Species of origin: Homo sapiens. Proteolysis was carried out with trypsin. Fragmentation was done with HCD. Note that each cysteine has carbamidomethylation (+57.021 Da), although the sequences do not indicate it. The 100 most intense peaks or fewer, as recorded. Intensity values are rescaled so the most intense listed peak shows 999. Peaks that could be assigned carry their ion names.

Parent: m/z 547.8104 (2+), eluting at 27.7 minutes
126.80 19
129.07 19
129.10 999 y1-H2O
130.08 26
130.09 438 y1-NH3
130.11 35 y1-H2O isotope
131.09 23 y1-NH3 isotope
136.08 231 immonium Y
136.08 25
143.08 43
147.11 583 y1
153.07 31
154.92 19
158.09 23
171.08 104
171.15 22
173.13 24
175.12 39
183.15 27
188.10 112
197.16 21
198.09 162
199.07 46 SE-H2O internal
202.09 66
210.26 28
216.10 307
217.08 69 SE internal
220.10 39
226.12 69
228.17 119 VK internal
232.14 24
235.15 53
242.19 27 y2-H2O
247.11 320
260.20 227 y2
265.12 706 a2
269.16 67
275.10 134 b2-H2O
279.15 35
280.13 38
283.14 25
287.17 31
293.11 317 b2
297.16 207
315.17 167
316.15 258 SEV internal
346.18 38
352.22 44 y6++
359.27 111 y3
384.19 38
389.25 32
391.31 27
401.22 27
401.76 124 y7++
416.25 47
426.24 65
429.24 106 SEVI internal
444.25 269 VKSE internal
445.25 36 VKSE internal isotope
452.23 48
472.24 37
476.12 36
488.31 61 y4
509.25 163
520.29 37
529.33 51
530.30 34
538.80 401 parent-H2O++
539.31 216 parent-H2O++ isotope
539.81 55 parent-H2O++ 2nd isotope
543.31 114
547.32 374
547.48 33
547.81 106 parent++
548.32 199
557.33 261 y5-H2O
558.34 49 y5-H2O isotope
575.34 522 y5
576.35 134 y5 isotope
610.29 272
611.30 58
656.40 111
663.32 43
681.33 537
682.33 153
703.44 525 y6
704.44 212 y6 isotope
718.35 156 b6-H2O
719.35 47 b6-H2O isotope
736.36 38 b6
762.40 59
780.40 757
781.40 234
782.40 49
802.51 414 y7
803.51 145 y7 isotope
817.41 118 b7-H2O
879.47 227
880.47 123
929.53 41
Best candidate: EYVKSEVIK
ID confidence: 0.99
Alternatives: none
Mods: none
Elemental formula: C50H83N11O16
Mass error: +3.9 ppm
Intensity explained: 57%
Bonds covered: 7 of 8
Order not shown by the fragments: E1-Y2